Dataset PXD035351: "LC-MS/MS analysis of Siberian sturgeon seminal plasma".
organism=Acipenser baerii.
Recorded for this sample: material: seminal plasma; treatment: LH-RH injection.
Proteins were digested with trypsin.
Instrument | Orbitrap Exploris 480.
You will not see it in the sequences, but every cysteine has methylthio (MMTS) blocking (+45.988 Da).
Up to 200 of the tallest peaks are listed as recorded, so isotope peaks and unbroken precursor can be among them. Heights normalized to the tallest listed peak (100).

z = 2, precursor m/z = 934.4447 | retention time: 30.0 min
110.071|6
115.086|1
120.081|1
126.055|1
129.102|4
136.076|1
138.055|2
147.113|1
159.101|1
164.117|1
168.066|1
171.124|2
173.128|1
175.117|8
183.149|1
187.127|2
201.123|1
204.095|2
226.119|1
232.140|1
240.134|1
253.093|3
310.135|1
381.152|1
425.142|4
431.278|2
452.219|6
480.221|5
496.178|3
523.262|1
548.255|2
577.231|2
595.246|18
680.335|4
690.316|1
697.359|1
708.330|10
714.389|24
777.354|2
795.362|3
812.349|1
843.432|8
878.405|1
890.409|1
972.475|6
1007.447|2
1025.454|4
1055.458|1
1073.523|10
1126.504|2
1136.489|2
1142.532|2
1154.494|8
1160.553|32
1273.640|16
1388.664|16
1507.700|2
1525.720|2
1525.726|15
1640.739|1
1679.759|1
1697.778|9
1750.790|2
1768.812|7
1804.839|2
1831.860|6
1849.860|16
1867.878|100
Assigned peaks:
y_1 175.117
y_6 714.389
y_7 843.432
y_8 972.475
y_9 1073.523
y_10 1160.553
y_11 1273.640
y_12 1388.664
y_13 1525.726
y_14 1640.739
y_15 1697.778
y_16 1768.812
b_5 480.221
b_6 595.246
b_7 708.330
b_8 795.362
b_10 1025.454
b_11 1154.494
y_6-17 697.359
y_15-18 1679.759
y_16-18 1750.790
b_6-18 577.231
b_7-18 690.316
b_8-18 777.354
b_9-18 878.405
b_10-18 1007.447
b_11-18 1136.489
a_7 680.335
a_11 1126.504
parent 1867.878
int(IS-28) 173.128
int(IS) 201.123
int(DH) 253.093
int(AGDH) 381.152
int(GDHD) 425.142
imm(H) 110.071
Candidate sequences:
#1 VAGDHDISTEEPGEQKR, confident
Mods: none; Error: +2.2 ppm; Share of listed intensity explained: 82%; Backbone bonds with an ion: 12 of 16; Neutral mass: 1866.875 Da; Specificity: one end was not made by the enzyme; Order taken from the database: P12-K16